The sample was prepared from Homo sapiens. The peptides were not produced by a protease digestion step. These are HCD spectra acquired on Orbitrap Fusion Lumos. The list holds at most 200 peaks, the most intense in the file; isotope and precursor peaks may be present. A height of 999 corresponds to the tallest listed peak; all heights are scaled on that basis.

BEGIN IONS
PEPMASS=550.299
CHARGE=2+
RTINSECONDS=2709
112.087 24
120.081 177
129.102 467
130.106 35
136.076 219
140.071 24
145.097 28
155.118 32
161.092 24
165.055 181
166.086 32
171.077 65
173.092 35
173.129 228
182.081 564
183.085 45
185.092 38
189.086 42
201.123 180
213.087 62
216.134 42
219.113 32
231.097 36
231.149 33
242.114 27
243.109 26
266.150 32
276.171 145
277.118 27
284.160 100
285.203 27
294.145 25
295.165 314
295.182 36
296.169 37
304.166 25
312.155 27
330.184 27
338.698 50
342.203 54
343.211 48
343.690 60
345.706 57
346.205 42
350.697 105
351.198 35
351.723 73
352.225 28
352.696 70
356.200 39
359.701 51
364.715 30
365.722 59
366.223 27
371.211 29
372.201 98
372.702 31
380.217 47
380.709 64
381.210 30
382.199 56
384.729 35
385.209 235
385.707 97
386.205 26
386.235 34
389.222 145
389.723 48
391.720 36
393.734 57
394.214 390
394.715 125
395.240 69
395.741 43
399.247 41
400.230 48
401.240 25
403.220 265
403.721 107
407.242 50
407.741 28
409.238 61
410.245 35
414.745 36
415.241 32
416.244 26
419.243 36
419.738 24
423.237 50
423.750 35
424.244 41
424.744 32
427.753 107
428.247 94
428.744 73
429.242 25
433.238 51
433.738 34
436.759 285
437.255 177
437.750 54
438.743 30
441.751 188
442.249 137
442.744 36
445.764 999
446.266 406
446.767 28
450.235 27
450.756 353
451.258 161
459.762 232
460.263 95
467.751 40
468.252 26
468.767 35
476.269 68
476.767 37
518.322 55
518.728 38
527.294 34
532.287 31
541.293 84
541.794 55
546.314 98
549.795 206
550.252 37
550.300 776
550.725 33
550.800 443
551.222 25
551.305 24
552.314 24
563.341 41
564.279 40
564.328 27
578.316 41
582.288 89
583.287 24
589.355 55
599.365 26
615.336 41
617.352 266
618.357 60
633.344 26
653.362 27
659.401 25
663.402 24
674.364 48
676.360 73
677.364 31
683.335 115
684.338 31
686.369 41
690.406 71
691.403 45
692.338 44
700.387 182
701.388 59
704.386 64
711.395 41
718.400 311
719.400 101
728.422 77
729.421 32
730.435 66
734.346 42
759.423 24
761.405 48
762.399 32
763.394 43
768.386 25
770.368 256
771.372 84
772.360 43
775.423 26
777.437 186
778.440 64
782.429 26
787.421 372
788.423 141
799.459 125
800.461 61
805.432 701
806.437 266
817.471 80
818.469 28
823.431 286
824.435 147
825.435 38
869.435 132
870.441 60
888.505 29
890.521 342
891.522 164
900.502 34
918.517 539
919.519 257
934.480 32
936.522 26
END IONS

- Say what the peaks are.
  imm. R-NH3 112.09, imm. F 120.08, imm. Y 136.08, internal AT-CO 145.10, internal TS-CO 161.09, internal TS-H2O 171.08, internal AT 173.09, internal SL-CO 173.13, y1+ 182.08, y1+ isotope 183.09, internal TS 189.09, internal SL 201.12, internal FA 219.11, b2+ 285.20, y2+ 295.17, y2+ isotope 296.17, b6-H2O++ 350.70, b6-H2O++ isotope 351.20, b6++ 359.70, y3+ 382.20, b7-H2O++ 394.21, b7-H2O++ isotope 394.72, b3+ 399.25, b7++ 403.22, b7++ isotope 403.72, b8-H2O++ 450.76, b8-H2O++ isotope 451.26, b8++ 459.76, b8++ isotope 460.26, a4+ 518.32, precursor-H2O++ 541.29, precursor-H2O++ isotope 541.79, b4+ 546.31, precursor++ 550.30, precursor++ isotope 550.80, precursor++ 2nd isotope 551.31, a5+ 589.36, b5+ 617.35, b5+ isotope 618.36, y6-H2O+ 683.34, y6-H2O+ isotope 684.34, a6+ 690.41, b6-H2O+ 700.39, b6-H2O+ isotope 701.39, b6+ 718.40, b6+ isotope 719.40, a7+ 777.44, a7+ isotope 778.44, b7-H2O+ 787.42, b7-H2O+ isotope 788.42, b7+ 805.43, b7+ isotope 806.44, a8+ 890.52, a8+ isotope 891.52, b8-H2O+ 900.50, b8+ 918.52, b8+ isotope 919.52

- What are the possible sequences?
  RKNFATSLY (prob. 0.99)

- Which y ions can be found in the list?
  y1, y2 and y3.

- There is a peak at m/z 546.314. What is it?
  The peak at m/z 546.314 comes from b4+, that is, the first 4 residues (RKNF), charge 1+.

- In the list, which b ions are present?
  b2, b3, b4, b5, b6, b7 and b8.

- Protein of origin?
  Annexin A5 (ANXA5, P08758), residues 289 to 297.